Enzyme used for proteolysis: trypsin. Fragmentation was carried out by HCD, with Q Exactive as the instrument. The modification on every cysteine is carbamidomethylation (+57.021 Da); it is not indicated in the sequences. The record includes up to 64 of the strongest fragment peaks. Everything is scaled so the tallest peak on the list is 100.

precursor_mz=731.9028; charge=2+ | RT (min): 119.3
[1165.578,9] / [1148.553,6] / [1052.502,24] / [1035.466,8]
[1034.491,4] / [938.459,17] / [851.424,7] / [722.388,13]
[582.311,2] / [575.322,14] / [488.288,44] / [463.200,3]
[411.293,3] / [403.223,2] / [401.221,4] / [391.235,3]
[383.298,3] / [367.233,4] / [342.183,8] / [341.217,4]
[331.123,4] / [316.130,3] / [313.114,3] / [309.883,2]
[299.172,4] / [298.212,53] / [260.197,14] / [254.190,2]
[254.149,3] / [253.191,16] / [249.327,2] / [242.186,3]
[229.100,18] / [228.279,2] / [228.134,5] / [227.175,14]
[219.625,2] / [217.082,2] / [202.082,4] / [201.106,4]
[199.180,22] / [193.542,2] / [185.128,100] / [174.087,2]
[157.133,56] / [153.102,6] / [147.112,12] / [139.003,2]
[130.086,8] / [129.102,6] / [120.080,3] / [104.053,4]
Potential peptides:
1. ALLLNSEFSPMIK - confident, 99%
PTMs: none | Monoisotopic mass: 1461.7901 Da | Mass error: +0.6 ppm | Bond coverage: 11 of 12 | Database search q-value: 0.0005 | Precursor neutral mass: 1461.791 Da | Stretches of unproven order: A1-L2
Fragment ions:
[1165.578,9] "y10" / [1148.553,6] "y10-NH3" / [1052.502,24] "y9" / [1035.466,8] "y9-NH3"
[1034.491,4] "y9-H2O" / [938.459,17] "y8" / [851.424,7] "y7" / [722.388,13] "y6"
[582.311,2] "n/a" / [575.322,14] "y5" / [488.288,44] "y4" / [463.200,3] "int(FSPM)"
[411.293,3] "b4" / [403.223,2] "n/a" / [401.221,4] "n/a" / [391.235,3] "y3"
[383.298,3] "a4" / [367.233,4] "n/a" / [342.183,8] "int(PMI)" / [341.217,4] "int(LLN)"
[331.123,4] "int(NSE)" / [316.130,3] "int(SPM)" / [313.114,3] "int(NSE-H2O)" / [309.883,2] "n/a"
[299.172,4] "n/a" / [298.212,53] "b3" / [260.197,14] "y2" / [254.190,2] "n/a"
[254.149,3] "n/a" / [253.191,16] "n/a" / [249.327,2] "n/a" / [242.186,3] "y2-H2O"
[229.100,18] "int(PM)" / [228.279,2] "n/a" / [228.134,5] "int(LN)" / [227.175,14] "int(LL)"
[219.625,2] "n/a" / [217.082,2] "int(SE)" / [202.082,4] "int(NS)" / [201.106,4] "int(PM-CO)"
[199.180,22] "int(LL-CO)" / [193.542,2] "n/a" / [185.128,100] "b2" / [174.087,2] "int(NS-CO)"
[157.133,56] "a2" / [153.102,6] "n/a" / [147.112,12] "y1" / [139.003,2] "n/a"
[130.086,8] "y1-NH3" / [129.102,6] "y1-H2O" / [120.080,3] "immonium F" / [104.053,4] "immonium M"